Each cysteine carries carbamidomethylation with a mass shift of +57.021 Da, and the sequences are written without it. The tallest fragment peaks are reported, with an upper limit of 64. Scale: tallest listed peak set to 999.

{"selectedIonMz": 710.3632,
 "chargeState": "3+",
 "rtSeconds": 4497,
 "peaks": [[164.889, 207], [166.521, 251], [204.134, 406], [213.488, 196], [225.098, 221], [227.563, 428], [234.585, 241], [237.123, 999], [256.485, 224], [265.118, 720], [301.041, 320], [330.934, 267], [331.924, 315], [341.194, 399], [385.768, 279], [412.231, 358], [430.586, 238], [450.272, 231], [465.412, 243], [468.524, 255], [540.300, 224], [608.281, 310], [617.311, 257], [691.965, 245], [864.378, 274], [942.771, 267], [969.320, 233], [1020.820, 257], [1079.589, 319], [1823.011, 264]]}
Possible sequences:
  TYFSHIDVSPGSAQVKAHGK 0.90
Mods: none
Intensity explained: 39%
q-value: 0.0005
Fragment ions:
mz,ion
237.12,a2
265.12,b2
204.13,y2
341.19,y3
412.23,y4
1079.59,y11
864.38,b7
540.30,y11²⁺

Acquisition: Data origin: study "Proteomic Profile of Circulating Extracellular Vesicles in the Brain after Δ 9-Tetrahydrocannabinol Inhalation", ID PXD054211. The sample under study is from Rattus norvegicus. Sample details: strain: Wistar; material: cerebrospinal fluid extracellular vesicles; extract: size-exclusion EV isolation, RIPA lysis, tryptic digest. enzyme=trypsin. Spectra from Q Exactive HF-X.